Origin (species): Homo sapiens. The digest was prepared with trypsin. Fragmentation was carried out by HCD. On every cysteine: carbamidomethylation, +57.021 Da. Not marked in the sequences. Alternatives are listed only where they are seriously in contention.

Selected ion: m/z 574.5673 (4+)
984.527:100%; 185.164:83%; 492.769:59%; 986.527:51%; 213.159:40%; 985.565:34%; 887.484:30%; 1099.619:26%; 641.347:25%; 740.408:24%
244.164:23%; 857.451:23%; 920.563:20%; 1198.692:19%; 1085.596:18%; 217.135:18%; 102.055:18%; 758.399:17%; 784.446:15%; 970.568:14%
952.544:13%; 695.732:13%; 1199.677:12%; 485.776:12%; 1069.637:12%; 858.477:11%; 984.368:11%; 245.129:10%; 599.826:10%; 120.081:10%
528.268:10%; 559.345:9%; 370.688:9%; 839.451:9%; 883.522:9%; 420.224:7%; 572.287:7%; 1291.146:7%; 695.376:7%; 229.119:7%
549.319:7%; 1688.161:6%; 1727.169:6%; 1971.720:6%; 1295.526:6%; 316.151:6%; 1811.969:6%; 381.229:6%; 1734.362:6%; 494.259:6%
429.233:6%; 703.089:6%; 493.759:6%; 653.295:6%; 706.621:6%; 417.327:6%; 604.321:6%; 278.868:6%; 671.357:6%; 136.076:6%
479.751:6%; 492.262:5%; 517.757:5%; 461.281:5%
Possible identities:
- LVVSRGGDVSVELPFVLM[Oxidation]HPK - 99%
Theoretical neutral mass: 2294.2457 Da
Backbone bonds with an ion: 11 of 20
Protein: Beta-arrestin-2 (ARRB2, P32121)
Residues: 328-348
What each peak is:
984.527:100% <y8+>; 185.164:83% <a2+>; 492.769:59% <y8++>; 986.527:51% <?>; 213.159:40% <b2+>; 985.565:34% <?>; 887.484:30% <y7+>; 1099.619:26% <?>; 641.347:25% <y5+>; 740.408:24% <y6+>
244.164:23% <y2+>; 857.451:23% <?>; 920.563:20% <?>; 1198.692:19% <?>; 1085.596:18% <?>; 217.135:18% <internal PF-CO>; 102.055:18% <immonium E>; 758.399:17% <?>; 784.446:15% <b8+>; 970.568:14% <?>
952.544:13% <?>; 695.732:13% <?>; 1199.677:12% <?>; 485.776:12% <b10++>; 1069.637:12% <?>; 858.477:11% <?>; 984.368:11% <?>; 245.129:10% <internal PF>; 599.826:10% <b12++>; 120.081:10% <immonium F>
528.268:10% <y4+>; 559.345:9% <?>; 370.688:9% <?>; 839.451:9% <?>; 883.522:9% <?>; 420.224:7% <?>; 572.287:7% <?>; 1291.146:7% <?>; 695.376:7% <?>; 229.119:7% <internal VE>
549.319:7% <y9++>; 1688.161:6% <?>; 1727.169:6% <?>; 1971.720:6% <?>; 1295.526:6% <?>; 316.151:6% <internal SVE>; 1811.969:6% <?>; 381.229:6% <y3+>; 1734.362:6% <?>; 494.259:6% <?>
429.233:6% <internal SVEL>; 703.089:6% <?>; 493.759:6% <?>; 653.295:6% <?>; 706.621:6% <?>; 417.327:6% <?>; 604.321:6% <internal PFVLM[Oxidation]>; 278.868:6% <?>; 671.357:6% <?>; 136.076:6% <?>
479.751:6% <?>; 492.262:5% <?>; 517.757:5% <?>; 461.281:5% <?>